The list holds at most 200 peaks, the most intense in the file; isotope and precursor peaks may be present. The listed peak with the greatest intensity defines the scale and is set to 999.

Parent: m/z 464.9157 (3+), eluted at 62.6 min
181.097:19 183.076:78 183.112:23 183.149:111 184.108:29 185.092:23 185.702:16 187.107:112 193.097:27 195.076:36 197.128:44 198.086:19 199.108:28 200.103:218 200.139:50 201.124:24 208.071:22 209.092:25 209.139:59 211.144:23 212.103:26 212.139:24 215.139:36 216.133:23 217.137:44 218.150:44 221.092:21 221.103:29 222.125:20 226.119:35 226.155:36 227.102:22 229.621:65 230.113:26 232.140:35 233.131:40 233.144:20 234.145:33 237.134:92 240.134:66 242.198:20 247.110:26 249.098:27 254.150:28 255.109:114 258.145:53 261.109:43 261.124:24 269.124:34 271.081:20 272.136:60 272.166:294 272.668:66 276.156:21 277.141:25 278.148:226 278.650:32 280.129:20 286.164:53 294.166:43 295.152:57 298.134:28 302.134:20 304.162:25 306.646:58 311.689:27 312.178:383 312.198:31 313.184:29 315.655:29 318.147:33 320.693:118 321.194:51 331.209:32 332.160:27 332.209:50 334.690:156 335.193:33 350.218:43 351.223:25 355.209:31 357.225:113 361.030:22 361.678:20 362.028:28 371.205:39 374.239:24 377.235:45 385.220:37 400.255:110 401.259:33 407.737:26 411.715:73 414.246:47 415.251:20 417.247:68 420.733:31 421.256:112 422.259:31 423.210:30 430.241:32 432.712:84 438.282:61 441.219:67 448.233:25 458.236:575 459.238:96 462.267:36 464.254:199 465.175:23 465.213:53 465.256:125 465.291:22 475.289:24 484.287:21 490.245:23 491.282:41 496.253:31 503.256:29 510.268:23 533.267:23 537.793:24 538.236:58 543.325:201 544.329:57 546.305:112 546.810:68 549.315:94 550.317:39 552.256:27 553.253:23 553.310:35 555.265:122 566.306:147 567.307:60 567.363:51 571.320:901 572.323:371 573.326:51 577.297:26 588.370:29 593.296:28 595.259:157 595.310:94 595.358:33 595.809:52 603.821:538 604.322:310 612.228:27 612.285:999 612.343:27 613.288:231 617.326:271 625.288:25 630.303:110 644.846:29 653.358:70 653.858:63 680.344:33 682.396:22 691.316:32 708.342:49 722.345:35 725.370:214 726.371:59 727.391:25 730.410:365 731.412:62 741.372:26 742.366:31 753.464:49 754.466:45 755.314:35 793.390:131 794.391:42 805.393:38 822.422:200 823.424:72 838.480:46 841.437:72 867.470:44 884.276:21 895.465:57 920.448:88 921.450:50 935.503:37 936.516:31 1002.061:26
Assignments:
312.178,y2 +HR
441.219,y3 +E
555.265,y4 +N
612.285,y5 +G
306.646,y5²⁺
725.370,y6 +I
822.422,y7 +P
411.715,y7²⁺
935.503,y8 +I
546.305,y9²⁺ +R
603.821,y10²⁺ +D
653.358,y11²⁺ +V
187.107,b2 +SV
302.134,b3 +D
458.236,b4 +R
229.621,b4²⁺
571.320,b5 +I
286.164,b5²⁺
334.690,b6²⁺ +P
838.480,b8 +IG
294.166,y2-H2O
295.152,y2-NH3
423.210,y3-H2O
538.236,y4-NH3
595.259,y5-NH3
298.134,y5-NH3²⁺
708.342,y6-NH3
805.393,y7-NH3
537.793,y9-NH3²⁺
595.310,y10-NH3²⁺
644.846,y11-NH3²⁺
553.310,b5-H2O
430.241,a4
543.325,a5
183.149,int. IP-CO
211.144,int. IP
272.136,int. DR
371.205,int. VDR
385.220,int. DRI
484.287,int. VDRI
313.184,y2 isotope
335.193,b6²⁺ isotope
459.238,b4 isotope
544.329,a5 isotope
546.810,y9²⁺ isotope
572.323,b5 isotope
573.326,b5 2nd isotope
595.809,y10-NH3²⁺ isotope
604.322,y10²⁺ isotope
613.288,y5 isotope
653.858,y11²⁺ isotope
726.371,y6 isotope
823.424,y7 isotope
Best match: SVDRIPIGNEHR (0.99)
PTMs: none; Molecular formula: C58H97N21O19; Calculated mass: 1391.7270 Da; Precursor error: -1.2 ppm; Explained intensity: 52%; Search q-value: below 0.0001; Source protein: Branched-chain-amino-acid aminotransferase (ilvE, Q8KC21); Residues: 264-275; Species: Chlorobaculum tepidum; Stretches of unproven order: H11-R12

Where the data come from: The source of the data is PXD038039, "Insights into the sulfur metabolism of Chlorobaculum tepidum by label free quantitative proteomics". In terms of species, the sample is from Chlorobaculum tepidum TLS. Sample details: material: whole cell lysate; time: 40 hours post incubation. The peptides come from proteins digested with trypsin. Method used for fragmentation: HCD.